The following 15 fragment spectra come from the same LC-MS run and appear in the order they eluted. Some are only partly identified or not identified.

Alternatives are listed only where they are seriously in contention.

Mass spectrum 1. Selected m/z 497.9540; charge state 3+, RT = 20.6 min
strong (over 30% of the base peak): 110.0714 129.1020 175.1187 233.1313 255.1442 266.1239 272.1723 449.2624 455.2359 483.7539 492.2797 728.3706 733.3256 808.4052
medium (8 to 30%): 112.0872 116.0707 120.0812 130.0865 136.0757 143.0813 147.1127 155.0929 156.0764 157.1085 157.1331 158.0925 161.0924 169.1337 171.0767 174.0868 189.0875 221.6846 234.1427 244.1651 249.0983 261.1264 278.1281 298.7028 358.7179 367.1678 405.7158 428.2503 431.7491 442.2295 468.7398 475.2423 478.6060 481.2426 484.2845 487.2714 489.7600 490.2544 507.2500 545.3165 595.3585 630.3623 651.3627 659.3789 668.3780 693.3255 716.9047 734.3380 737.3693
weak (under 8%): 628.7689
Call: RLLGRHEQVVER
Estimated confidence: fairly confident
PTMs: none
Species: Homo sapiens
Fragment ions: 175.1187 y1, 630.3623 y5, 668.3780 y11²⁺, 298.7028 b5²⁺, 431.7491 b7²⁺, 545.3165 b9²⁺, 157.1085 y1-H2O, 158.0925 y1-NH3, 484.2845 y4-H2O, 358.7179 b6-NH3²⁺, 487.2714 b8-NH3²⁺, 492.2797 parent-NH3³⁺, 110.0714 imm H, 112.0872 imm R-NH3

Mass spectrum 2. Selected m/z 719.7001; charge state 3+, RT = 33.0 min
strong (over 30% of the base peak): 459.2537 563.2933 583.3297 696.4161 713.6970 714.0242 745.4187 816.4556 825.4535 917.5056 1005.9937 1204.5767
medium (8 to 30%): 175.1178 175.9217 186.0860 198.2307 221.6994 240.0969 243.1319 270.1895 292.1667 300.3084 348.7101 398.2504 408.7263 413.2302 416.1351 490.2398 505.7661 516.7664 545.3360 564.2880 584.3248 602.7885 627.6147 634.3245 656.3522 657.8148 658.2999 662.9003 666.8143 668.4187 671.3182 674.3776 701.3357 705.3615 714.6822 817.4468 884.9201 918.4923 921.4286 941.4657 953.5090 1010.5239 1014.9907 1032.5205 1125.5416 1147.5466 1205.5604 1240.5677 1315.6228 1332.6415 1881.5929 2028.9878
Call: RLQGQLEQGDDTAAERLEK
Estimated confidence: confident
PTMs: none
Species: Homo sapiens
Fragment ions: 545.3360 y4, 674.3776 y5, 745.4187 y6, 816.4556 y7, 408.7263 y7²⁺, 917.5056 y8, 459.2537 y8²⁺, 1032.5205 y9, 516.7664 y9²⁺, 1147.5466 y10, 1204.5767 y11, 602.7885 y11²⁺, 1332.6415 y12, 666.8143 y12²⁺, 270.1895 b2, 398.2504 b3, 583.3297 b5, 292.1667 b5²⁺, 696.4161 b6, 348.7101 b6²⁺, 825.4535 b7, 413.2302 b7²⁺, 953.5090 b8, 1010.5239 b9, 505.7661 b9²⁺, 1125.5416 b10, 563.2933 b10²⁺, 1240.5677 b11, 671.3182 b12²⁺, 884.9201 b16²⁺, 941.4657 b17²⁺, 1005.9937 b18²⁺, 1315.6228 y12-NH3, 657.8148 y12-H2O²⁺, 658.2999 y12-NH3²⁺, 668.4187 a6, 713.6970 parent-H2O³⁺, 714.0242 parent-NH3³⁺, 186.0860 int. QG, 243.1319 int. LE, 416.1351 int. QGDD

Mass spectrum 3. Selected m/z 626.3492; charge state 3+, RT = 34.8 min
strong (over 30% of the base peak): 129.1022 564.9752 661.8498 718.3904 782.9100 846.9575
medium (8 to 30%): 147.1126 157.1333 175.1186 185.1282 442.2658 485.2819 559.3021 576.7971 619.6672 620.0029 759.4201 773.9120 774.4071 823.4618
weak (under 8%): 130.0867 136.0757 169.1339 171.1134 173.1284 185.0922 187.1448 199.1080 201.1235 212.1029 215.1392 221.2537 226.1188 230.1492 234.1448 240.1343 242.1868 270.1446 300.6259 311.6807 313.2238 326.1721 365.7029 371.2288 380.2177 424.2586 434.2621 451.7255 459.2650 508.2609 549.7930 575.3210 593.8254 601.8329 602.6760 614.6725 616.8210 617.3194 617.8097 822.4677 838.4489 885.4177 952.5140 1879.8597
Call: ALKEIAVHIGDRDNAVR
Estimated confidence: confident
PTMs: none
Species: Homo sapiens
Fragment ions: 175.1186 y1, 459.2650 y4, 365.7029 y6²⁺, 451.7255 y8²⁺, 508.2609 y9²⁺, 576.7971 y10²⁺, 661.8498 y12²⁺, 718.3904 y13²⁺, 782.9100 y14²⁺, 846.9575 y15²⁺, 564.9752 y15³⁺, 185.1282 b2, 313.2238 b3, 442.2658 b4, 885.4177 y8-NH3, 617.3194 y11-H2O²⁺, 773.9120 y14-H2O²⁺, 774.4071 y14-NH3²⁺, 838.4489 y15-NH3²⁺, 424.2586 b4-H2O, 157.1333 a2, 171.1134 int. AV, 242.1868 int. LK, 371.2288 int. LKE

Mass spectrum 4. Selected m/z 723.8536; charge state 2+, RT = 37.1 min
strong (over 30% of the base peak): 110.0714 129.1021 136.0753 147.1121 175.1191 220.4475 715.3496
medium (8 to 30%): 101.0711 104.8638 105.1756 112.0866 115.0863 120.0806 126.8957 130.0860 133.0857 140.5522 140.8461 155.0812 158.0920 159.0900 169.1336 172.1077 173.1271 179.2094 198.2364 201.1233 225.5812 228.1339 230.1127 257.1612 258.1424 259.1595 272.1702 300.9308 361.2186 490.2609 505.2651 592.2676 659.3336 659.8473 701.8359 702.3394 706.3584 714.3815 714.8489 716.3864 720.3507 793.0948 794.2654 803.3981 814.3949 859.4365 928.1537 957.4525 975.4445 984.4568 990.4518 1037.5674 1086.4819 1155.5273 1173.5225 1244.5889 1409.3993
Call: [Gln->pyro-Glu]-QVTQMRTEESVR
Estimated confidence: fairly confident
PTMs: cyclisation to pyroglutamate on the N-terminus
Species: Homo sapiens
Fragment ions: 175.1191 y1, 361.2186 y3, 490.2609 y4, 720.3507 y6, 957.4525 b8, 1086.4819 b9, 1173.5225 b10, 158.0920 y1-NH3, 257.1612 y2-NH3, 702.3394 y6-H2O, 859.4365 y7-NH3, 990.4518 y8-NH3, 659.3336 y11-H2O²⁺, 1155.5273 b10-H2O, 714.8489 parent-H2O²⁺, 715.3496 parent-NH3²⁺, 101.0711 imm Q, 112.0866 imm R-NH3

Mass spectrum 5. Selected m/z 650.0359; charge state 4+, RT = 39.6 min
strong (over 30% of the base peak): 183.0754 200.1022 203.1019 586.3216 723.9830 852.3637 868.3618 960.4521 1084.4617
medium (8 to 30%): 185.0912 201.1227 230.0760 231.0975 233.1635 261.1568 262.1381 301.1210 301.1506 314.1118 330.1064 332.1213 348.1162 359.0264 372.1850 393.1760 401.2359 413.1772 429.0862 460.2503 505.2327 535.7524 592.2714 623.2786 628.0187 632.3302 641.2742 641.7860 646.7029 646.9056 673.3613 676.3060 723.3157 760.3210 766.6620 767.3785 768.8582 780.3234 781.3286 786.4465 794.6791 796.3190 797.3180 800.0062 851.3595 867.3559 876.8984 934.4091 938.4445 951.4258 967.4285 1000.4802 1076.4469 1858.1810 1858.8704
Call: AQTEGNEDSEGKEQRWEMVMDK
Estimated confidence: fairly confident
PTMs: none
Species: Homo sapiens
Fragment ions: 262.1381 y2, 393.1760 y3, 623.2786 y5, 676.3060 y10²⁺, 768.8582 y12²⁺, 876.8984 y14²⁺, 934.4091 y15²⁺, 1084.4617 y18²⁺, 723.3157 y18³⁺, 800.0062 y20³⁺, 200.1022 b2, 301.1506 b3, 183.0754 b2-NH3

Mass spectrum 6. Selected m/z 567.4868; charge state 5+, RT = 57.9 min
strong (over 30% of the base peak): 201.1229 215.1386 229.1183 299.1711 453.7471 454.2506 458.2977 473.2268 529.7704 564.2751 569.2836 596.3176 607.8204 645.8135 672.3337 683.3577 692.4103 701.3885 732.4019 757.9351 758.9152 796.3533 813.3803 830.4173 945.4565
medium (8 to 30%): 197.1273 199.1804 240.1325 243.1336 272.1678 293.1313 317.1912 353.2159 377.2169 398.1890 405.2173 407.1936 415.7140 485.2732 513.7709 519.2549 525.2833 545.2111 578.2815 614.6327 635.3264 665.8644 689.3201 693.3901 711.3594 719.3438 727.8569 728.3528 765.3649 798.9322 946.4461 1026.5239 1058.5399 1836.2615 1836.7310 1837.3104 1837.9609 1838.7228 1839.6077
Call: VEKIDDFKAEDFQIEGYNPHPTIK
Estimated confidence: fairly confident
PTMs: none
Species: Homo sapiens
Fragment ions: 458.2977 y4, 692.4103 y6, 1026.5239 y9, 513.7709 y9²⁺, 229.1183 b2, 645.8135 b11²⁺, 719.3438 b12²⁺, 569.2836 y10-H2O²⁺, 1058.5399 y18-H2O²⁺, 201.1229 a2

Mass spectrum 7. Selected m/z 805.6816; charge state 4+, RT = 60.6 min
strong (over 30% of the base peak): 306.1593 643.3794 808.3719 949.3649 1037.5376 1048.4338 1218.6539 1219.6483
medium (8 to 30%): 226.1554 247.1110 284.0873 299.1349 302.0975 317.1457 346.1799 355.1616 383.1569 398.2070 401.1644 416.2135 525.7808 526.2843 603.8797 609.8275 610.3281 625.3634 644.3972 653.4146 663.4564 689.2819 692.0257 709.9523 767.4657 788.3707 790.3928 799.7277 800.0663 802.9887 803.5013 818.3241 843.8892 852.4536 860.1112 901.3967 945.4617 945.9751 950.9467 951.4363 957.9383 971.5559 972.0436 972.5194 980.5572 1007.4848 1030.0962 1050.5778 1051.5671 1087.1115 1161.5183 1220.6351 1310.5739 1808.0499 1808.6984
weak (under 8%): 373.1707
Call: TNTVKVPKPIKVLDAPGGGSVLVMEHMDMR
Estimated confidence: confident
PTMs: none
Species: Homo sapiens
Fragment ions: 306.1593 y2, 689.2819 y5, 818.3241 y6, 949.3649 y7, 1048.4338 y8, 1161.5183 y9, 808.3719 y15²⁺, 843.8892 y16²⁺, 901.3967 y17²⁺, 957.9383 y18²⁺, 1007.4848 y19²⁺, 317.1457 b3, 416.2135 b4, 643.3794 b6, 603.8797 b11²⁺, 653.4146 b12²⁺, 709.9523 b13²⁺, 767.4657 b14²⁺, 802.9887 b15²⁺, 980.5572 b20²⁺, 1030.0962 b21²⁺, 299.1349 b3-H2O, 398.2070 b4-H2O, 625.3634 b6-H2O, 971.5559 b20-H2O²⁺, 972.0436 b20-NH3²⁺, 226.1554 int. PK, 663.4564 int. PKPIKV

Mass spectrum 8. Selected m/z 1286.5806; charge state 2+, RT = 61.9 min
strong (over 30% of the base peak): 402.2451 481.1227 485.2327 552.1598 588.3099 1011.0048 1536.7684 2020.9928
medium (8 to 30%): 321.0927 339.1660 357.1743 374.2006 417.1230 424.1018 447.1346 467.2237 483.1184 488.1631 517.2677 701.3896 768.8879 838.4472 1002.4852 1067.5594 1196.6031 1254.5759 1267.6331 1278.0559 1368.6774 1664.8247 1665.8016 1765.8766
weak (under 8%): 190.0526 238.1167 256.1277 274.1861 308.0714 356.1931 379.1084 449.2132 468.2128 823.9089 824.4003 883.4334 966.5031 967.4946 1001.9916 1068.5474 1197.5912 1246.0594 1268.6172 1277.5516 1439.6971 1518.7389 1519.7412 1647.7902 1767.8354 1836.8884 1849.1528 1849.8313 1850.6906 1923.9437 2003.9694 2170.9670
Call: [Acetyl]-M[Oxidation]MCGAPSATQPATAETQHIADQVR
Estimated confidence: leaning
Other contenders: [Acetyl]-MM[Oxidation]CGAPSATQPATAETQHIADQVR (doubtful)
Same sequence; the site is what is uncertain.
Species: Homo sapiens
Fragment ions, taking the likeliest candidate: 274.1861 y2, 402.2451 y3, 517.2677 y4, 588.3099 y5, 701.3896 y6, 838.4472 y7, 966.5031 y8, 1067.5594 y9, 1196.6031 y10, 1267.6331 y11, 1368.6774 y12, 1536.7684 y14, 768.8879 y14²⁺, 1664.8247 y15, 1765.8766 y16, 883.4334 y16²⁺, 1923.9437 y18, 2020.9928 y19, 1011.0048 y19²⁺, 190.0526 b1, 321.0927 b2, 424.1018 b3, 481.1227 b4, 552.1598 b5, 1519.7412 y14-NH3, 1647.7902 y15-NH3, 823.9089 y15-H2O²⁺, 824.4003 y15-NH3²⁺, 2003.9694 y19-NH3, 1001.9916 y19-H2O²⁺, 1002.4852 y19-NH3²⁺, 417.1230 b4-CH4SO, 488.1631 b5-CH4SO, 1254.5759 parent-CH4SO²⁺, 1278.0559 parent-NH3²⁺, 238.1167 int. APS-H2O, 256.1277 int. APS, 357.1743 int. PSAT, 485.2327 int. PSATQ

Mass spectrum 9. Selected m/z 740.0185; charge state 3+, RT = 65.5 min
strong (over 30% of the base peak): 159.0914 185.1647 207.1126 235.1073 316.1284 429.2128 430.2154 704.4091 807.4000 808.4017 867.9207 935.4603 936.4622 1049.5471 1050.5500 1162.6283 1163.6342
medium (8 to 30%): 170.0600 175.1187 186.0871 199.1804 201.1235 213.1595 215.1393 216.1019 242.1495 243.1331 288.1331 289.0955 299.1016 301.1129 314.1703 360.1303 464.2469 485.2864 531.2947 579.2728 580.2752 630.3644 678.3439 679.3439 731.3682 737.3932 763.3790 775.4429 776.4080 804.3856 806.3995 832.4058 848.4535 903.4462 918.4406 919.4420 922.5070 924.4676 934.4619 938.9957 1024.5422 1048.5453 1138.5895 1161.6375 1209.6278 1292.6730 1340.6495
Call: YAACNAVGQMATDFAPGFQKK
Estimated confidence: fairly confident
PTMs: none
Species: Homo sapiens
Fragment ions: 704.4091 y6, 775.4429 y7, 922.5070 y8, 1138.5895 y10, 1209.6278 y11, 1340.6495 y12, 763.3790 y14²⁺, 235.1073 b2, 804.3856 y15-NH3²⁺, 288.1331 b3-H2O, 207.1126 a2

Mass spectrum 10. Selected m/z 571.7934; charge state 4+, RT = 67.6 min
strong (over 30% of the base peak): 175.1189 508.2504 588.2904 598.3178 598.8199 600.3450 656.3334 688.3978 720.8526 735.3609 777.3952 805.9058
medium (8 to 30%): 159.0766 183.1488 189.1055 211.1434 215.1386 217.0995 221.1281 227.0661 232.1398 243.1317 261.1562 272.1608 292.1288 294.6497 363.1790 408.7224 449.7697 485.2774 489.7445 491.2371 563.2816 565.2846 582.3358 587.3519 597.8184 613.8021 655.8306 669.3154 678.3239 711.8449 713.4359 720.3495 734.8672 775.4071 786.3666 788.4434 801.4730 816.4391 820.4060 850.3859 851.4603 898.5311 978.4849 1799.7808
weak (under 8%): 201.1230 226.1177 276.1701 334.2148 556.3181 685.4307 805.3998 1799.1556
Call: LRTAGTICLETFKDFPQMGR
Estimated confidence: confident
PTMs: none
Fragment ions: 175.1189 y1, 232.1398 y2, 363.1790 y3, 491.2371 y4, 588.2904 y5, 294.6497 y5²⁺, 735.3609 y6, 850.3859 y7, 978.4849 y8, 489.7445 y8²⁺, 563.2816 y9²⁺, 613.8021 y10²⁺, 678.3239 y11²⁺, 734.8672 y12²⁺, 786.3666 y13²⁺, 600.3450 b6, 713.4359 b7, 816.4391 b8, 408.7224 b8²⁺, 775.4071 b14²⁺, 669.3154 y11-H2O²⁺, 582.3358 b6-H2O, 685.4307 a7, 788.4434 a8, 272.1608 int. GTI

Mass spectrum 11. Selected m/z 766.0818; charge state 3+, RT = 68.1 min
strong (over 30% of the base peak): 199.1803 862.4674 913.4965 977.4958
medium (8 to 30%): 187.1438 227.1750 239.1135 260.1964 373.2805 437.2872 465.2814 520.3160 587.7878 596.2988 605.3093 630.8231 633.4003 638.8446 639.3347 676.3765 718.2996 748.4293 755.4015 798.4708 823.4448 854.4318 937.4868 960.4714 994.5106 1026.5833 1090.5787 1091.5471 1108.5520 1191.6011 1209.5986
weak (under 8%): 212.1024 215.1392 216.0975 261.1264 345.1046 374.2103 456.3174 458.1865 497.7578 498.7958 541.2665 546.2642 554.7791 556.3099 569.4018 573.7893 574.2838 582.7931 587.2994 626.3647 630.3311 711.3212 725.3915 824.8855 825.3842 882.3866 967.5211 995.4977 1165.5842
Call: VREIQEKLDAFIEALHQEK
Estimated confidence: fairly confident
PTMs: none
Species: Homo sapiens
Fragment ions: 541.2665 y4, 725.3915 y6, 854.4318 y7, 967.5211 y8, 626.3647 b5, 755.4015 b6, 498.7958 b8²⁺, 556.3099 b9²⁺, 1090.5787 y18-NH3²⁺
Probably co-isolated: IITHPNFNGNTLDNDIM[Oxidation]LIK/3 at m/z 767.06, with 227.1750 b2, 260.1964 y2, 373.2805 y3, 465.2814 b4, 520.3160 y4, 633.4003 y5, 676.3765 b6, 748.4293 y6, 823.4448 b7, 862.4674 y7, 937.4868 b8, 977.4958 y8, 994.5106 b9, 1108.5520 b10, 1209.5986 b11

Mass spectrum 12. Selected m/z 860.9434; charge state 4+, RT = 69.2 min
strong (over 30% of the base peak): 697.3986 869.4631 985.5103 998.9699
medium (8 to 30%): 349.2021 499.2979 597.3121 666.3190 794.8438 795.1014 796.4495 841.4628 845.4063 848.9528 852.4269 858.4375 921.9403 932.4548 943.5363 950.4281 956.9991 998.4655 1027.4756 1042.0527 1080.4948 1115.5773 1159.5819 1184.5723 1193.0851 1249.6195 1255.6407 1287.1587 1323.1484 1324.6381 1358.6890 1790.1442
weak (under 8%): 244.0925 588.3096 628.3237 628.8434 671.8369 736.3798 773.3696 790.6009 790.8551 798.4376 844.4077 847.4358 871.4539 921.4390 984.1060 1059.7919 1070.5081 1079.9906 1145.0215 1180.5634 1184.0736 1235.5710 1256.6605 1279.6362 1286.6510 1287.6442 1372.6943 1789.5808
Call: MVRAPVGSAPGTSFLGSEPARDNSLFVPTPVQR
Estimated confidence: fairly confident
PTMs: none
Species: Homo sapiens
Fragment ions: 499.2979 y4, 697.3986 y6, 349.2021 y6²⁺, 943.5363 y8, 848.9528 y15²⁺, 985.5103 y18²⁺, 1042.0527 y19²⁺, 1115.5773 y20²⁺, 1286.6510 y24²⁺, 798.4376 b8, 869.4631 b9, 1358.6890 b14, 736.3798 b15²⁺, 956.9991 b20²⁺, 1193.0851 b24²⁺, 1249.6195 b25²⁺, 1323.1484 b26²⁺, 1372.6943 b27²⁺, 852.4269 b9-NH3, 597.3121 b13-H2O²⁺, 1184.0736 b24-H2O²⁺, 1184.5723 b24-NH3²⁺, 1287.1587 y24²⁺+i

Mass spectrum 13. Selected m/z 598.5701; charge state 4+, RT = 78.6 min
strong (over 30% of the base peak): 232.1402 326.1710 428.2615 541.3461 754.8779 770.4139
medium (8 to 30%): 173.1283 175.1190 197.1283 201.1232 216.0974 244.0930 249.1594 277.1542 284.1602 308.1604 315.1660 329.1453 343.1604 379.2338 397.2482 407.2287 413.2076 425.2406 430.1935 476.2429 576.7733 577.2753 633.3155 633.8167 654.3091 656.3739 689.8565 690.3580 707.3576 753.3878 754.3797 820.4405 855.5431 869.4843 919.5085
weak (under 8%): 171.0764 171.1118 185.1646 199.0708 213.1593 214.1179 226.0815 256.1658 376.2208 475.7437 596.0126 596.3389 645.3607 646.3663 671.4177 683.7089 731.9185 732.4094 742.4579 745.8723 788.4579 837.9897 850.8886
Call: NEVDMQVLHLLGPKLEADLEK
Estimated confidence: fairly confident
PTMs: none
Species: Homo sapiens
Fragment ions: 731.9185 y13²⁺, 788.4579 y14²⁺, 837.9897 y15²⁺, 645.3607 y17³⁺, 683.7089 y18³⁺, 244.0930 b2, 343.1604 b3, 226.0815 b2-H2O, 216.0974 a2, 315.1660 a3

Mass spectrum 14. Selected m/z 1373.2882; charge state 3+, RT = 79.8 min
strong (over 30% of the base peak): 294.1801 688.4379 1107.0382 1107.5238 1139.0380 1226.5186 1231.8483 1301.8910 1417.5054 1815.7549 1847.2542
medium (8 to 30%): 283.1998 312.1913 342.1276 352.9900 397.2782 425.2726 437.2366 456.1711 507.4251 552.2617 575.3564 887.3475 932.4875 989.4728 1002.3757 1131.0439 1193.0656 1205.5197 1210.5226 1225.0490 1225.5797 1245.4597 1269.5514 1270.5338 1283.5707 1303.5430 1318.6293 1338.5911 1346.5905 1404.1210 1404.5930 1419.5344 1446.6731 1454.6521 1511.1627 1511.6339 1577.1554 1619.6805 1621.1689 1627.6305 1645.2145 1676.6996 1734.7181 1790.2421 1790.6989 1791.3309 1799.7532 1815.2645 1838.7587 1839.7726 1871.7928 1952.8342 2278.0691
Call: LTPLPEDNSMNVDQDGDPSDRM[Oxidation]EVQEQEEDISSLIR
Estimated confidence: fairly confident
PTMs: oxidation on M22
Species: Homo sapiens
Fragment ions: 575.3564 y5, 688.4379 y6, 932.4875 y8, 1318.6293 y11, 1446.6731 y12, 989.4728 y16²⁺, 1139.0380 y19²⁺, 1225.0490 y21²⁺, 1346.5905 y23²⁺, 1404.1210 y24²⁺, 1619.6805 y28²⁺, 1676.6996 y29²⁺, 1847.2542 y32²⁺, 1269.5514 y33³⁺, 1301.8910 y34³⁺, 312.1913 b3, 425.2726 b4, 1815.7549 b32²⁺, 1790.2421 y31-NH3²⁺, 1838.7587 y32-NH3²⁺, 294.1801 b3-H2O, 397.2782 a4, 342.1276 int. PED, 437.2366 int. PLPE, 456.1711 int. PEDN, 552.2617 int. PLPED

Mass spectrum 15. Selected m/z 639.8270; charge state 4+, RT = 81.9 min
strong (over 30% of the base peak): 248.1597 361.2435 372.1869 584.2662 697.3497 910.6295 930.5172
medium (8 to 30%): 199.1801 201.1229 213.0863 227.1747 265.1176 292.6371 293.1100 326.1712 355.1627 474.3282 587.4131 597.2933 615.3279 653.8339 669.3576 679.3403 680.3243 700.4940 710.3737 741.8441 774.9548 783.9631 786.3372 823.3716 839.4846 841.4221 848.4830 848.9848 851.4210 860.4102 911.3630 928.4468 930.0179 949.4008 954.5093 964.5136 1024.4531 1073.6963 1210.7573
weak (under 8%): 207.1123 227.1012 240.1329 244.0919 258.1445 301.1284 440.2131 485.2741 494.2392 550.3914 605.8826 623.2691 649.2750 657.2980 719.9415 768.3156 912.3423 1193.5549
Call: AYNHYFDLIIINDNLDKAFEK
Estimated confidence: fairly confident
PTMs: none
Species: Homo sapiens
Fragment ions: 964.5136 y8, 597.2933 y10²⁺, 653.8339 y11²⁺, 710.3737 y12²⁺, 954.5093 y16²⁺, 649.2750 b5, 911.3630 b7, 1024.4531 b8, 258.1445 y2-H2O, 207.1123 a2

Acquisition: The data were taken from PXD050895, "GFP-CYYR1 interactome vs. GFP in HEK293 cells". Sample source (organism): Homo sapiens. The study asks which proteins interact with the previously uncharacterised protein CYYR1. HEK293 cells were transfected with GFP-CYYR1 or GFP alone, and lysates were purified on GFP-Trap resin and compared by label-free quantitative proteomics, with five biological replicates per condition. Sample conditions: strain: HEK293; material: cell lysate; extract: GFP-Trap affinity pull-down. Proteins were subjected to digestion with trypsin. Peptides were fragmented with HCD and the spectra were recorded on Q Exactive HF-X.